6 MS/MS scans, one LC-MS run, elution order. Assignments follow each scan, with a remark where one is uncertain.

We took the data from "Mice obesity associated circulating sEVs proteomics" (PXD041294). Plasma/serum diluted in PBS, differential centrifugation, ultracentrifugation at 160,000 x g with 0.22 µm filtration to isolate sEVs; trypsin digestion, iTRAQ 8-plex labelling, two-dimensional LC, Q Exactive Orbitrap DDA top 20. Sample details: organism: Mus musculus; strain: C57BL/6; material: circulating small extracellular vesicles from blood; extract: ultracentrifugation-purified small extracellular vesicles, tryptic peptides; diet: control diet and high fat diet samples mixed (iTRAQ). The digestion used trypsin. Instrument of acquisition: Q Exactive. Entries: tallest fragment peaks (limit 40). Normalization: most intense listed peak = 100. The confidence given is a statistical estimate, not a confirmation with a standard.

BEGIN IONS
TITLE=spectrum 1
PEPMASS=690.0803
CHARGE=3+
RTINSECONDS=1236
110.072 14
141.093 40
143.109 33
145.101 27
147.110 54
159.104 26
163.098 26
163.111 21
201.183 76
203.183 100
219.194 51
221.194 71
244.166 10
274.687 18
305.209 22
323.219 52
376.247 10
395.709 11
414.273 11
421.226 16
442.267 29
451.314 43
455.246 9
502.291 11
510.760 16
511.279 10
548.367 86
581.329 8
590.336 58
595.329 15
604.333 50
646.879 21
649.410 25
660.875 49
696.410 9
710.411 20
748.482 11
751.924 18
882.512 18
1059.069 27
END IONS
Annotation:
* 451.31 = y1 +K(+304.21)
* 548.37 = y2 +P
* 274.69 = y2++
* 649.41 = y3 +T
* 748.48 = y4 +V
* 660.88 = b6++
* 710.41 = b7++ +V
* 751.92 = b8-H2O++
* 305.21 = intact tag
Possible sequences:
1) (+304.21)-K(+304.21)EEPVEVTPK(+304.21) [0.40]
2) something unlisted [0.60]

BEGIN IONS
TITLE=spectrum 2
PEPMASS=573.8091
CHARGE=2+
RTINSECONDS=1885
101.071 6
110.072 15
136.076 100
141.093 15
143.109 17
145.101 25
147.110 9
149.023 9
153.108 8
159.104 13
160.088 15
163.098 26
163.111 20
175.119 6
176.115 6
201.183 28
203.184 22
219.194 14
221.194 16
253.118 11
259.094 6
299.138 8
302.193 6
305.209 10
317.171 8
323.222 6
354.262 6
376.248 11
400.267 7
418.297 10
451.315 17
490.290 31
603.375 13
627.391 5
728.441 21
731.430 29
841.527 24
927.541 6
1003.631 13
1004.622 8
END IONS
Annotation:
* 253.12 = y2 +YA
* 376.25 = b1 +(+304.21)-A
* 490.29 = b2 +N
* 603.38 = b3 +L
* 731.43 = b4 +Q
* 101.07 = immonium Q
* 136.08 = immonium Y
* 305.21 = intact tag
Possible sequences:
1) (+304.21)-ANLQYYA [0.70]
2) something unlisted [0.30]

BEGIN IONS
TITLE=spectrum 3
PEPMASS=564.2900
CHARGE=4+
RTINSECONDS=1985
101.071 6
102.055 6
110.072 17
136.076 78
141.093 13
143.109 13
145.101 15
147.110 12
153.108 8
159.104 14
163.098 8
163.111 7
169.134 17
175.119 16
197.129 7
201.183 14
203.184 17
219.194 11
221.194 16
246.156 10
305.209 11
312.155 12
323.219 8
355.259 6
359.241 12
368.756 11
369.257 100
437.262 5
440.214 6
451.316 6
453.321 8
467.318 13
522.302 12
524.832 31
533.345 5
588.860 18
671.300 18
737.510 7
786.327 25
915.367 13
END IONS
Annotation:
* 175.12 = y1 +R
* 246.16 = y2 +A
* 359.24 = y3 +L
* 522.30 = y4 +Y
* 671.30 = y5 +C[+45.9877]
* 786.33 = y6 +D
* 915.37 = y7 +E
* 737.51 = b1 +[+304.2054]-K[+304.2054]
* 369.26 = b1++
* 467.32 = b3++ +PV
* 524.83 = b4++ +D
* 588.86 = b5++ +Q
* 169.13 = internal-PV-CO
* 197.13 = internal-PV
* 312.16 = internal-PVD
* 440.21 = internal-PVDQ
* 101.07 = immonium Q
* 102.06 = immonium E
* 136.08 = immonium Y
* 305.21 = intact tag
Possible sequences:
1) [+304.2054]-K[+304.2054]PVDQYEDC[+45.9877]YLAR [0.90]

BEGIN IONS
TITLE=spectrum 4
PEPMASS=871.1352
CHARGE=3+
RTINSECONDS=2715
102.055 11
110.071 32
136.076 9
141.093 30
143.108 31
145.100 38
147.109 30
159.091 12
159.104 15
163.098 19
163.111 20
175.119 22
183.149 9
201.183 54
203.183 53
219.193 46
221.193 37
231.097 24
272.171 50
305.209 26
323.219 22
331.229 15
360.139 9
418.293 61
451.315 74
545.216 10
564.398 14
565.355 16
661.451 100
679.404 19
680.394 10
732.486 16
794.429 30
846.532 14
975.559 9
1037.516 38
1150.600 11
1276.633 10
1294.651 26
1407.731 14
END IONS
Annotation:
* 451.32 = y1 +K(+304.21)
* 564.40 = y2 +L
* 661.45 = y3 +P
* 331.23 = y3++
* 732.49 = y4 +A
* 846.53 = y5 +N
* 975.56 = y6 +E
* 418.29 = b1 +(+304.21)-I
* 565.36 = b2 +F
* 679.40 = b3 +N
* 1276.63 = b10-NH3
* 360.14 = internal-TEE
* 102.06 = immonium E
* 305.21 = intact tag
Possible sequences:
1) (+304.21)-IFNNGADLSGITEENAPLK(+304.21) [0.90]

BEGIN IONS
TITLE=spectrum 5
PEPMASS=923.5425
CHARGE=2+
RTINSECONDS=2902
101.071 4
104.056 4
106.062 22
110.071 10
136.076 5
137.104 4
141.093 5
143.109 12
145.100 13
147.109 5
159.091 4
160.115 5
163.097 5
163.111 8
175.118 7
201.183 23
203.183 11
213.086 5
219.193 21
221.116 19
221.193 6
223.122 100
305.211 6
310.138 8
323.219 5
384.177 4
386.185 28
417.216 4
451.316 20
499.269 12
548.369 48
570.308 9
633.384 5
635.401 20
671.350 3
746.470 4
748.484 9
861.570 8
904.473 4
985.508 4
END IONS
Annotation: nothing assigned
Possible sequences: unknown

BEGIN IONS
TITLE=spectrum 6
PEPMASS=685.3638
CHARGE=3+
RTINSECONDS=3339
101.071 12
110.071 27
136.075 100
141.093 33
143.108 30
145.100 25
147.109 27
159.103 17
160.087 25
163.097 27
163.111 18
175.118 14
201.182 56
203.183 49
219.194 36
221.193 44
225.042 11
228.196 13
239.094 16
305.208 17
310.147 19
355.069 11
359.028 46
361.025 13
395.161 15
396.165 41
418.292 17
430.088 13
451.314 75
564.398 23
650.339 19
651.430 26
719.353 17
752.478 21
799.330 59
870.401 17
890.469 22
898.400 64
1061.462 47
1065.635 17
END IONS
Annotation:
* 451.31 = y1 +K[+304.2054]
* 564.40 = y2 +L
* 651.43 = y3 +S
* 752.48 = y4 +T
* 650.34 = b5
* 799.33 = b6 +C[+45.9877]
* 898.40 = b7 +V
* 1061.46 = b8 +Y
* 870.40 = a7
* 101.07 = immonium Q
* 136.08 = immonium Y
* 305.21 = intact tag
Possible sequences:
1) [+304.2054]-GSGSGC[+45.9877]VYLQTSLK[+304.2054] [0.90]